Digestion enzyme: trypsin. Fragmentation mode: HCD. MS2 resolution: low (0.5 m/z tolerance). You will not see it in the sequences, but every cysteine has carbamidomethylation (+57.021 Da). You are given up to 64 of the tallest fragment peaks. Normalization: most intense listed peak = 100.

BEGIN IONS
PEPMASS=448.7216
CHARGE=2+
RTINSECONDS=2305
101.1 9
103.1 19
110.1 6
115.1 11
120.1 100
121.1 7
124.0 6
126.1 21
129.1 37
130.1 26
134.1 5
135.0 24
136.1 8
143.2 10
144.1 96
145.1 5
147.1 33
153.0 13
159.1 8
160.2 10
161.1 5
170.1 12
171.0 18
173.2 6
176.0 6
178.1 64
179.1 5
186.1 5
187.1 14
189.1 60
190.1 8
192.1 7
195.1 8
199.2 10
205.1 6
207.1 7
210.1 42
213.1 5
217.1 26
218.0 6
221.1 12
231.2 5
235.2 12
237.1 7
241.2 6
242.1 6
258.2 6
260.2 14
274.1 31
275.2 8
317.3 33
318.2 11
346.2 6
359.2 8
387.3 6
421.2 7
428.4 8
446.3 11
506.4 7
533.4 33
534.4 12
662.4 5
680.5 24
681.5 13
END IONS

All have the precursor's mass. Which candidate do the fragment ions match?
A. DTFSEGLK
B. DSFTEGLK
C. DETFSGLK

Candidate A: DTFSEGLK.

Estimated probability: 0.99
Matched peaks: 147.1 y1; 260.2 y2; 317.3 y3; 446.3 y4; 533.4 y5; 680.5 y6; 217.1 b2; 129.1 y1-H2O; 428.4 y4-H2O; 662.4 y6-H2O; 199.2 b2-H2O; 346.2 b3-H2O; 189.1 a2; 120.1 immonium F; 534.4 y5+i; 681.5 y6+i